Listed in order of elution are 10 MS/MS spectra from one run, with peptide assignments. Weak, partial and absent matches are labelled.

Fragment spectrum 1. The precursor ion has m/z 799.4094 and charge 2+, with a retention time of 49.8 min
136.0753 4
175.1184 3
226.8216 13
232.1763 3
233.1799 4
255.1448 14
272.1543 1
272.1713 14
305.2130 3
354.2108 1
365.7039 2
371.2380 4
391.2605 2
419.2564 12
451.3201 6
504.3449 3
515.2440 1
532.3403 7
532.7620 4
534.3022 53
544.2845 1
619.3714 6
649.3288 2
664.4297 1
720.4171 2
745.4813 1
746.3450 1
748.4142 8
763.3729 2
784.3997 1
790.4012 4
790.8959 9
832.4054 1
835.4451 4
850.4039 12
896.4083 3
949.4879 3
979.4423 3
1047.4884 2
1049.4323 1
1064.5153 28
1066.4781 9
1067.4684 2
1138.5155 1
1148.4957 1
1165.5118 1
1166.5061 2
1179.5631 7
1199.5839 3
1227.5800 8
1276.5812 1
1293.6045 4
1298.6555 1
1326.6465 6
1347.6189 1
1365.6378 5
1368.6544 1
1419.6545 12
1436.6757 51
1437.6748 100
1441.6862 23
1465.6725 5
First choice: [TMTpro]-NLSESNDYVPR [0.99]
Elemental formula: C62[13C]7H109N17[15N]2O24
Backbone bonds with an ion: 10 of 10
Order taken from the database: none
Annotated peaks:
136.0753	immonium Y
175.1184	y1
255.1448	y2-NH3
272.1713	y2
305.2130	whole tag
354.2108	y3-NH3
371.2380	y3
391.2605	a1
419.2564	b1
504.3449	a2
532.3403	b2
534.3022	y4
619.3714	b3
649.3288	y5
720.4171	a4
746.3450	y6-NH3
748.4142	b4
763.3729	y6
790.4012	prec-H2O++
790.8959	prec-NH3++
835.4451	b5
850.4039	y7
949.4879	b6
979.4423	y8
1047.4884	b7-NH3
1064.5153	b7
1066.4781	y9
1179.5631	y10
1199.5839	a8
1227.5800	b8
1298.6555	a9
1326.6465	b9

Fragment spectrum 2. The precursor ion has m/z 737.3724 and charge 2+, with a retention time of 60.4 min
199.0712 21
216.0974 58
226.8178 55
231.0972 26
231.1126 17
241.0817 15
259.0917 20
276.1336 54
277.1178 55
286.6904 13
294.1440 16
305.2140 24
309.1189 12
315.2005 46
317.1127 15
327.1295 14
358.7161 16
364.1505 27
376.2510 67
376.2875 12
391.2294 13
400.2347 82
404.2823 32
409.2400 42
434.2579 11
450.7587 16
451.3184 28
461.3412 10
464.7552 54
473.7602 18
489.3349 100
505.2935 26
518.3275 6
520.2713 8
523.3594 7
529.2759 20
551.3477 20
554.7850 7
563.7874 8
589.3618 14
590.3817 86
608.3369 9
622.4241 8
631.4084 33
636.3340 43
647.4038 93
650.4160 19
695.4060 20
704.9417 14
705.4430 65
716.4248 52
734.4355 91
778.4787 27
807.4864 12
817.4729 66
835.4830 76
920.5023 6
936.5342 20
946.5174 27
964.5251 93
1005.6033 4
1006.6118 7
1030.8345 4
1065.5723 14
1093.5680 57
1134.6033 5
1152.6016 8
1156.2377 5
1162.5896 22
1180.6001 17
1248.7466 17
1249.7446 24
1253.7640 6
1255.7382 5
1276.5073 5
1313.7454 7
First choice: [TMTpro]-ALTGSTEESQF [0.99]
Elemental formula: C57[13C]7H101N13[15N]2O24
Backbone bonds with an ion: 9 of 10
Order taken from the database: Q10-F11
Annotated peaks:
216.0974	internal-SQ
231.0972	internal-TE
241.0817	internal-EE-H2O
259.0917	internal-EE
276.1336	y2-H2O
277.1178	y2-NH3
294.1440	y2
305.2140	whole tag
364.1505	y3-NH3
376.2510	b1
461.3412	a2
489.3349	b2
590.3817	b3
647.4038	b4
716.4248	b5-H2O
734.4355	b5
807.4864	a6
817.4729	b6-H2O
835.4830	b6
936.5342	a7
946.5174	b7-H2O
964.5251	b7
1065.5723	a8
1093.5680	b8
1152.6016	a9
1162.5896	b9-H2O
1180.6001	b9

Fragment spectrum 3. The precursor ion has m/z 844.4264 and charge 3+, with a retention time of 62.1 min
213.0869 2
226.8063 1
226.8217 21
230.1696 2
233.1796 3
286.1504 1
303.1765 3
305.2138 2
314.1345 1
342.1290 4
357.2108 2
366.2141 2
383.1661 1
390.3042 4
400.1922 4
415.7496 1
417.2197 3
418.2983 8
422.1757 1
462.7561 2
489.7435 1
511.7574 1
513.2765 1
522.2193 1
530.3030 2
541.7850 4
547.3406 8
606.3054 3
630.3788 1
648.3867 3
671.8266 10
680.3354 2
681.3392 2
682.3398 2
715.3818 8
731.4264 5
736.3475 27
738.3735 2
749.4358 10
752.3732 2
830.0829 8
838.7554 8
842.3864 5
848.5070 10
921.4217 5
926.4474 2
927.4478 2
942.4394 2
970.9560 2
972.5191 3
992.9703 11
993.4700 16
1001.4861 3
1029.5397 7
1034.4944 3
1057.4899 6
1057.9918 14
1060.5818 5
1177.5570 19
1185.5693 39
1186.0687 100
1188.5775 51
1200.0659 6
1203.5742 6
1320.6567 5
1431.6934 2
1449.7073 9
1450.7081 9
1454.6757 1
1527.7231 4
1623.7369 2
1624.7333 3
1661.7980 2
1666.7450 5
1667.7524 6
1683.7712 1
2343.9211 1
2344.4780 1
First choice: [TMTpro]-LETTVPDEYQGSAVGQINQR plus a sodium ion in place of a proton (+21.982 Da), site not determined [0.90]
Protein: Elongation factor G 2 (fusA2, Q6MP77)
Annotated peaks:
286.1504	y2-NH3
303.1765	y2
305.2138	whole tag
390.3042	a1
400.1922	y3-NH3
417.2197	y3
418.2983	b1
513.2765	y4-NH3
530.3030	y4
547.3406	b2
630.3788	b3-H2O
648.3867	b3
715.3818	y6
731.4264	b4-H2O
736.3475	y13++
749.4358	b4
838.7554	prec-NH3+++
842.3864	y15++
848.5070	b5
942.4394	y17++
972.5191	y9
992.9703	y18++
993.4700	y18++ 13C
1029.5397	y10
1057.4899	y19++
1057.9918	y19++ 13C
1060.5818	b7
1320.6567	y12
1666.7450	y15-NH3
1667.7524	y15-NH3 13C
1683.7712	y15

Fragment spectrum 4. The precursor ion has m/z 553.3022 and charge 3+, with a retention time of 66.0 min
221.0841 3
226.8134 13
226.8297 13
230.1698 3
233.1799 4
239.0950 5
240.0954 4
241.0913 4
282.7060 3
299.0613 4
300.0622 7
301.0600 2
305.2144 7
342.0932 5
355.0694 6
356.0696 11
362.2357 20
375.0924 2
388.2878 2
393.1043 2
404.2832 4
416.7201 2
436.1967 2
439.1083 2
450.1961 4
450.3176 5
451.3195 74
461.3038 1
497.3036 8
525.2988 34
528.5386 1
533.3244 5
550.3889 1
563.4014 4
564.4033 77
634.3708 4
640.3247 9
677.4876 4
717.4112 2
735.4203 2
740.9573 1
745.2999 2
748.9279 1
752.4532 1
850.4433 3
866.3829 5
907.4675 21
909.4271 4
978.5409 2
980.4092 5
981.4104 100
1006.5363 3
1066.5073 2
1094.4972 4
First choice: [TMTpro]-GYDD[Dehydrated]EDILK[TMTpro] [0.55]; or [TMTpro]-GYDDE[Dehydrated]DILK[TMTpro] [0.25]; or [TMTpro]-GYDDED[Dehydrated]ILK[TMTpro] [0.05]
The fragments leave the site open.
Annotated peaks under the best match:
282.7060	y2++
305.2144	whole tag
342.0932	internal-DD[Dehydrated]E
362.2357	b1
451.3195	y1
497.3036	a2
525.2988	b2
564.4033	y2
640.3247	b3
677.4876	y3
866.3829	b5
981.4104	b6
1066.5073	a7
1094.4972	b7

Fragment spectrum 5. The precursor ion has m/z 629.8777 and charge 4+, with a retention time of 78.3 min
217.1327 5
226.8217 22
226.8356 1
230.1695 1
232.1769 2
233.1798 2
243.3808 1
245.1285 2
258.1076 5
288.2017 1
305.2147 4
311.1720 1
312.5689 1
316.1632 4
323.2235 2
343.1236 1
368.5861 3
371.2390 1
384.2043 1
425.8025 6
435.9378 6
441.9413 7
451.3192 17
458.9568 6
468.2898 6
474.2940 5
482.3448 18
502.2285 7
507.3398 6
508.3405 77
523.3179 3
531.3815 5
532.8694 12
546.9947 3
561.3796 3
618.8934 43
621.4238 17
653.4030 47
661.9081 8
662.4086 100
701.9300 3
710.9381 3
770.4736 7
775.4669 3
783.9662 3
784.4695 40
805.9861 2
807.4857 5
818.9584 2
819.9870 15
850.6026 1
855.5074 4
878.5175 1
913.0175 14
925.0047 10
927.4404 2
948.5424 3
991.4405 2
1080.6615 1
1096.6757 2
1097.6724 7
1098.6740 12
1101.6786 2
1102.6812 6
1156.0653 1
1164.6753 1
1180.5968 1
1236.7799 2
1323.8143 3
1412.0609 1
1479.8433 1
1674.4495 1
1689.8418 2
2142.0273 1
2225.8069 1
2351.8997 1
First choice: [TMTpro]-K[TMTpro]LLTGDSPFAAN[Deamidated]ALGK[TMTpro] [0.99]
Elemental formula: C96[13C]21H193N21[15N]6O32
Backbone bonds with an ion: 14 of 15
Order taken from the database: K1-L2
Annotated peaks:
217.1327	internal-PF-CO
245.1285	internal-PF
258.1076	internal-AAN[Deamidated]
305.2147	whole tag
316.1632	internal-PFA
425.8025	b2++
451.3192	y1
482.3448	b3++
502.2285	internal-PFAAN[Deamidated]
508.3405	y2
532.8694	b4++
561.3796	b5++
618.8934	b6++
621.4238	y3
653.4030	b7-H2O++
662.4086	b7++
701.9300	b8-H2O++
710.9381	b8++
775.4669	b9-H2O++
784.4695	b9++
807.4857	y5
819.9870	b10++
850.6026	b2
855.5074	b11++
878.5175	y6
913.0175	b12++
948.5424	b13++
1236.7799	b6
1323.8143	b7

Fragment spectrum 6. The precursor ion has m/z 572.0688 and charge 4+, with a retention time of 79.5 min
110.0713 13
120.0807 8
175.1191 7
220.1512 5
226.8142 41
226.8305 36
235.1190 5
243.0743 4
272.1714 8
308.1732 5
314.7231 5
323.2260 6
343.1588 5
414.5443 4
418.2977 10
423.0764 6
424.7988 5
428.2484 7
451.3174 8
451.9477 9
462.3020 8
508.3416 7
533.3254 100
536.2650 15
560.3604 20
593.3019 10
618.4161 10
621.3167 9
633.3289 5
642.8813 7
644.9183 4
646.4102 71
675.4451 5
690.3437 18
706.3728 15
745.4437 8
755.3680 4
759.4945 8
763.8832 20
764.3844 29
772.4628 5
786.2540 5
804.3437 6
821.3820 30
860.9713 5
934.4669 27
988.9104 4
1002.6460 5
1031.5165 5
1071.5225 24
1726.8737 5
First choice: [TMTpro]-LDLIN[Deamidated]GIGIHLMGHSHPR [0.90]
Elemental formula: C95[13C]7H166N28[15N]2O27S
Backbone bonds with an ion: 13 of 17
Protein: Acetylornithine/succinyldiaminopimelate aminotransferase (argD, Q6MRF9)
Order taken from the database: G6-I7, G8-I9, H14-H16
Annotated peaks:
110.0713	immonium H
175.1191	y1
235.1190	internal-HP
272.1714	y2
308.1732	internal-GIH
343.1588	internal-N[Deamidated]GIG
414.5443	y11+++
418.2977	b1
533.3254	b2
536.2650	y9++
618.4161	a3
621.3167	y11++
633.3289	y5
646.4102	b3
690.3437	y6
706.3728	y13++
755.3680	y14-NH3++
759.4945	b4
763.8832	y14++
764.3844	y14++ 13C
821.3820	y7
934.4669	y8
1071.5225	y9

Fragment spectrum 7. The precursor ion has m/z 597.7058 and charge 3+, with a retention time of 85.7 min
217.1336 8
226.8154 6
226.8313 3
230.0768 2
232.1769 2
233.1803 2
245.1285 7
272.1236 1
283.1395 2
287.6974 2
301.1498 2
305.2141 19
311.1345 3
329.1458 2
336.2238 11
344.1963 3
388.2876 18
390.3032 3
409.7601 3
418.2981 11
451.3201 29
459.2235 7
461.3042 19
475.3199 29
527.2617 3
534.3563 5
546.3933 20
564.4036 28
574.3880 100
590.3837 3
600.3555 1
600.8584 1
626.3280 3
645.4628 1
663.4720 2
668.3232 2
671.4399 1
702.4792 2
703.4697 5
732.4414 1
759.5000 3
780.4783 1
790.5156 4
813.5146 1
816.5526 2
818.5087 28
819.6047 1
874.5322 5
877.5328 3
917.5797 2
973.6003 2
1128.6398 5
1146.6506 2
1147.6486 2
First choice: no reliable match

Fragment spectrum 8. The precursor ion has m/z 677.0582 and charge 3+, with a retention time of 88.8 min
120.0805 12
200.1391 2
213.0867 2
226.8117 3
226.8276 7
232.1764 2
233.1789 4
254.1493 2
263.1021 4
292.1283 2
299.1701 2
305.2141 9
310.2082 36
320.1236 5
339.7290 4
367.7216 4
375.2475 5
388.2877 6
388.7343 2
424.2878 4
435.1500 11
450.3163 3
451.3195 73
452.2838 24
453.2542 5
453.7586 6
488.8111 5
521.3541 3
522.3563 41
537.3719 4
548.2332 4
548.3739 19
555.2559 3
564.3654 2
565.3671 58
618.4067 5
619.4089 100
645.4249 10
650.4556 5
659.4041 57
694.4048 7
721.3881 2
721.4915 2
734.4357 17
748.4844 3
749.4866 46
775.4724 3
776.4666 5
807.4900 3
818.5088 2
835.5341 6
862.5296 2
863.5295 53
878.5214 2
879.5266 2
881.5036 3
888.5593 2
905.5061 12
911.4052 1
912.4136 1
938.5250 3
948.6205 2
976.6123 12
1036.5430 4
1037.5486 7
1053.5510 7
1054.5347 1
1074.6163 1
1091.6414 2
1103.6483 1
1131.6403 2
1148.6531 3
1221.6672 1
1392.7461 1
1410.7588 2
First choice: [TMTpro]-FLLANLN[Deamidated]GFDPAK[TMTpro] [0.99]
Elemental formula: C83[13C]14H151N17[15N]4O25
Backbone bonds with an ion: 11 of 12
Order taken from the database: L3-A4
Annotated peaks:
120.0805	immonium F
213.0867	internal-DP
263.1021	internal-FD
299.1701	internal-LAN
305.2141	whole tag
310.2082	y3++
320.1236	internal-N[Deamidated]GF
367.7216	y4++
424.2878	a1
435.1500	internal-N[Deamidated]GFD
451.3195	y1
452.2838	b1
522.3563	y2
537.3719	a2
565.3671	b2
619.4089	y3
650.4556	a3
721.4915	a4
734.4357	y4
749.4866	b4
835.5341	a5
863.5295	b5
881.5036	y5
938.5250	y6
948.6205	a6
976.6123	b6
1053.5510	y7
1074.6163	b7-NH3
1091.6414	b7
1131.6403	b8-NH3
1148.6531	b8
1392.7461	b10-H2O
1410.7588	b10

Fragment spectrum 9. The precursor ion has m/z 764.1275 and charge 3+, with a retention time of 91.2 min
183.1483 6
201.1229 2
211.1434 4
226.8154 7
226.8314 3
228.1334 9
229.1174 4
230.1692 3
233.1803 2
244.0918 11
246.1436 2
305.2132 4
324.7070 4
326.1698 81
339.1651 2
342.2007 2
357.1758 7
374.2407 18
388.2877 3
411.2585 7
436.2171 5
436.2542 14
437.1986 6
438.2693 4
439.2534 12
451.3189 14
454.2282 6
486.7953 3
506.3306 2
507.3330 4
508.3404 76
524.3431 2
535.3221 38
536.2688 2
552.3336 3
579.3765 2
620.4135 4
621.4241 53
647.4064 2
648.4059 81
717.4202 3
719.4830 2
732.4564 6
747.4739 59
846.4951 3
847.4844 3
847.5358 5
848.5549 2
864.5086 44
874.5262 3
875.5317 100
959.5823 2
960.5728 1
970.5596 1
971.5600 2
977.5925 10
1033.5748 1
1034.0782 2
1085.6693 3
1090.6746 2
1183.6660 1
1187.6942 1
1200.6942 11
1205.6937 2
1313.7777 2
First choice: [TMTpro]-MVIVQPLDLLN[Deamidated]QIGK[TMTpro] [0.50]; or [TMTpro]-MVIVQPLDLLNQ[Deamidated]IGK[TMTpro] [0.45]
The fragments leave the site open.
Protein: Small ribosomal subunit protein uS9 (rpsI, Q6MQH4)
Annotated peaks under the best match:
183.1483	internal-PL-CO
201.1229	internal-LD-CO
211.1434	internal-PL
228.1334	internal-VQ
229.1174	internal-LD
244.0918	internal-N[Deamidated]Q
305.2132	whole tag
326.1698	internal-PLD
342.2007	internal-LDL
357.1758	internal-LN[Deamidated]Q
436.2542	b1
438.2693	internal-IVQP
439.2534	internal-PLDL
451.3189	y1
454.2282	internal-QPLD
508.3404	y2
535.3221	b2
552.3336	internal-PLDLL
620.4135	a3
621.4241	y3
648.4059	b3
719.4830	a4
732.4564	y4-NH3
747.4739	b4
847.4844	y5-NH3
847.5358	a5
864.5086	y5
875.5317	b5
960.5728	y6-NH3
977.5925	y6
1085.6693	b7
1090.6746	y7
1183.6660	b8-NH3
1187.6942	y8-H2O
1200.6942	b8
1205.6937	y8
1313.7777	b9

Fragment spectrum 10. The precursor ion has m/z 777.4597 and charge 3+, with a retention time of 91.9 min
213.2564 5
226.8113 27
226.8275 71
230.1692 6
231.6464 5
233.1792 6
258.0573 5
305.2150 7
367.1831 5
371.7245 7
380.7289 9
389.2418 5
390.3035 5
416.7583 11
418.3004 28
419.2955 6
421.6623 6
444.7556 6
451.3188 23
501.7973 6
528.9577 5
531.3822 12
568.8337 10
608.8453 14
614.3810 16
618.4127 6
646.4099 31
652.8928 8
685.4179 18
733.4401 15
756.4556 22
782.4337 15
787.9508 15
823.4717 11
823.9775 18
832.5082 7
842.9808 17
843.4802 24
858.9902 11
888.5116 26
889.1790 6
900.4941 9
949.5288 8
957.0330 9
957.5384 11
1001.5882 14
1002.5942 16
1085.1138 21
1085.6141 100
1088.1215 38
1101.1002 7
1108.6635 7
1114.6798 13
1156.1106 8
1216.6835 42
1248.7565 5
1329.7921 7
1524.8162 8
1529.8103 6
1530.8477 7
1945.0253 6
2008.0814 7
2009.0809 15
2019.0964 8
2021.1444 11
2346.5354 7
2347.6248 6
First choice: [TMTpro]-LLDGGQLIPVLEAAYK[TMTpro] + a sodium ion in place of a proton (+21.982 Da) (site open) [0.90]
Protein: Thiol:disulfide interchange protein dsbA (dsbA, Q6MLA8)
Annotated peaks:
305.2150	whole tag
390.3035	a1
418.3004	b1
451.3188	y1
531.3822	b2
608.8453	y8++
614.3810	y2
618.4127	a3
646.4099	b3
685.4179	y3
756.4556	y4
842.9808	y13++
843.4802	y13++ 13C
888.5116	b6
900.4941	y14++
957.0330	y15++
957.5384	y15++ 13C
1001.5882	b7
1002.5942	b7 13C
1114.6798	b8
1216.6835	y8

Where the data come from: Digestion of the proteins employed trypsin. Acquired on Orbitrap Fusion Lumos.